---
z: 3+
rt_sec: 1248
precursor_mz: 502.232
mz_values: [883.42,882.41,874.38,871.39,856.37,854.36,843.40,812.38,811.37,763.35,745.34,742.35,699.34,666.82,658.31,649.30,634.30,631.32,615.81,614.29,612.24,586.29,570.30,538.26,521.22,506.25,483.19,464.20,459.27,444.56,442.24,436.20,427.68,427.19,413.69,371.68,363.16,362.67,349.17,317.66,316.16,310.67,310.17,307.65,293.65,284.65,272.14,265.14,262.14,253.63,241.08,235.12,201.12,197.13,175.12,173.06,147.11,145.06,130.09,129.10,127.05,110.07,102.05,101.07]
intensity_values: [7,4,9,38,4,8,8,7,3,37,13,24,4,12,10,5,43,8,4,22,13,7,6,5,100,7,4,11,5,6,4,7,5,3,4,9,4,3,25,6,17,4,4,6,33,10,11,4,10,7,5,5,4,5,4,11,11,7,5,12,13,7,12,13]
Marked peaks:
147.11  y1
262.14  y2
349.17  y3
464.20  y4
521.22  y5
634.30  y6
317.66  y6²⁺
763.35  y7
666.82  y12²⁺
173.06  b2
614.29  b6
307.65  b6²⁺
742.35  b7
371.68  b7²⁺
871.39  b8
436.20  b8²⁺
129.10  y1-H2O
130.09  y1-NH3
745.34  y7-H2O
874.38  y8-NH3
658.31  y12-NH3²⁺
483.19  b5-H2O
362.67  b7-H2O²⁺
363.16  b7-NH3²⁺
854.36  b8-NH3
427.19  b8-H2O²⁺
427.68  b8-NH3²⁺
145.06  a2
586.29  a6
843.40  a8
272.14  int. RD
442.24  int. GRDL
101.07  imm. Q
102.05  imm. E
Candidate sequences:
  GDGRDLQELGDSDK: firm
From protein: Neural cell adhesion molecule L1 (L1CAM, P32004); Location: 555-568; Order not fixed by the main ion series: G1-D2, G3-L6

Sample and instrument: The sample derives from Homo sapiens. Experimental condition: clinical group: histologically normal; time: fetal; material: brain; extract: SDS-PAGE gel protein fractionation; method: gel fractionation, LTQ Orbitrap Velos; fraction: 07. The digest was prepared with trypsin. Fragmentation = HCD.